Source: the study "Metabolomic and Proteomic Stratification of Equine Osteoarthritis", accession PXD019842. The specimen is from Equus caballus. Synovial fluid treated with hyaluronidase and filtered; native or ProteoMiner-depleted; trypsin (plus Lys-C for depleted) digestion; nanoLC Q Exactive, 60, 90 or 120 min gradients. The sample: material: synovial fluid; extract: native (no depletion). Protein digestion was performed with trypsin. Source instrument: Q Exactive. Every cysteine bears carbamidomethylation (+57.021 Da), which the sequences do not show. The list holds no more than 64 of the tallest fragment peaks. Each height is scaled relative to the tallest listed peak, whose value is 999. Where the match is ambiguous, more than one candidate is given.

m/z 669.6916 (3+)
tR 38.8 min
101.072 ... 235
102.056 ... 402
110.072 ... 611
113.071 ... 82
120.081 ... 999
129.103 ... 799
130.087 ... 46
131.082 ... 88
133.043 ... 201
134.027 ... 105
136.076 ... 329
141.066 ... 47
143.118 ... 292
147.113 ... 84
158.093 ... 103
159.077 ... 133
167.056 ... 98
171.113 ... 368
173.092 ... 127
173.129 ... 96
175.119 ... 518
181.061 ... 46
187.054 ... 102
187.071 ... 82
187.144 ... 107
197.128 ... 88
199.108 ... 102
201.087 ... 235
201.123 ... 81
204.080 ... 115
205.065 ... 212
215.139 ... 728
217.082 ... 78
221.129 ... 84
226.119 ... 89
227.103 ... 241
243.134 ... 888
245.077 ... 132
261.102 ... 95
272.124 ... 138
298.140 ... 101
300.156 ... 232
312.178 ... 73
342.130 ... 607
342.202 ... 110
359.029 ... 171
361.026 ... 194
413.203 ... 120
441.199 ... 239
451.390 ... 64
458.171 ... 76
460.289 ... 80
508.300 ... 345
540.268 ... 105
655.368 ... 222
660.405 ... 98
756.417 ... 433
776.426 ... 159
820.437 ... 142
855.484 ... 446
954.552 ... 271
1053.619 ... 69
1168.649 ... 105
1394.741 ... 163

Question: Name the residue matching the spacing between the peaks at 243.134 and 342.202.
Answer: Measured gap 99.068 versus residue mass 99.068: a match to valine (V).

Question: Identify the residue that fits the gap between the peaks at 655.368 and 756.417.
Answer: The difference is 101.049, which corresponds to threonine (T), residue mass 101.048.

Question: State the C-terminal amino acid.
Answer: Arginine, written R.

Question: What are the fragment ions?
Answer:
102.056  imm E
110.072  imm H
120.081  imm F
143.118  int VA-CO
158.093  y1-NH3
171.113  int VA
173.092  int AE-CO
173.129  int VT-CO
175.119  y1
197.128  int PV
199.108  int PE-CO
201.087  int AE
201.123  int VT
215.139  a2
217.082  int ED-CO
227.103  int PE
243.134  b2
245.077  int ED
272.124  int AEA
298.140  int EAP
300.156  int EVA
312.178  y2
342.130  int PED
342.202  b3
441.199  int PEDV
508.300  y4
540.268  int PEDVV
655.368  y5
756.417  y6
855.484  y7
954.552  y8
1053.619  y9
1168.649  y10
1394.741  y12

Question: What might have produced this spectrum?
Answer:
- LEVAEAPEDVVVTFPVHR, probability 99%

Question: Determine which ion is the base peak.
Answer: At m/z 120.081 the ion is imm F, which denotes the immonium ion of phenylalanine.

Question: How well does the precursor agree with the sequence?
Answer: Theoretical m/z 669.6897; mass error +2.8 ppm.